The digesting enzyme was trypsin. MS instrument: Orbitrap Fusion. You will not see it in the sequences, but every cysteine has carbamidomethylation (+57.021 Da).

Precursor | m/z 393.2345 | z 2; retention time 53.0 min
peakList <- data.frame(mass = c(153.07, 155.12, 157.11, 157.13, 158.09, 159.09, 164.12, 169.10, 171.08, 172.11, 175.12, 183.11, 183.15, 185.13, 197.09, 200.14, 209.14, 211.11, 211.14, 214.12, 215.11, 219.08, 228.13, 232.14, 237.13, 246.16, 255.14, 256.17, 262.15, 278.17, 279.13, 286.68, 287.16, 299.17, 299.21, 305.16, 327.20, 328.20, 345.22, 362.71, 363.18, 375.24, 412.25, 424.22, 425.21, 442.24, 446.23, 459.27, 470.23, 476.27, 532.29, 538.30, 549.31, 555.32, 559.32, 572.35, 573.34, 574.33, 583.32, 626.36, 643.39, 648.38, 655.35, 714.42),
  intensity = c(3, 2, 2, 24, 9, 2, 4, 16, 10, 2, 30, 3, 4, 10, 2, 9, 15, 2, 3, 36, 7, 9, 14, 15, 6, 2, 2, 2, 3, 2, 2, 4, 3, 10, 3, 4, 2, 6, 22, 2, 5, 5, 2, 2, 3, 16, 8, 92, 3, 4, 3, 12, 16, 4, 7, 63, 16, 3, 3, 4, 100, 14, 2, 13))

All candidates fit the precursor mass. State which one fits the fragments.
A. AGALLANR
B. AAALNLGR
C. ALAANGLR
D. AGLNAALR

Best fit: B

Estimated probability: 0.99
Peak annotations: 175.12: y1, 232.14: y2, 345.22: y3, 459.27: y4, 572.35: y5, 286.68: y5^2+, 643.39: y6, 714.42: y7, 214.12: b3, 327.20: b4, 157.11: y1-H2O, 158.09: y1-NH3, 215.11: y2-NH3, 328.20: y3-NH3, 442.24: y4-NH3, 555.32: y5-NH3, 278.17: y5-NH3^2+, 626.36: y6-NH3, 424.22: b5-NH3, 299.21: a4, 157.13: AL-CO internal, 185.13: AL internal, 200.14: LN-CO internal, 228.13: LN internal, 256.17: AAL internal, 299.17: ALN internal, 412.25: ALNL internal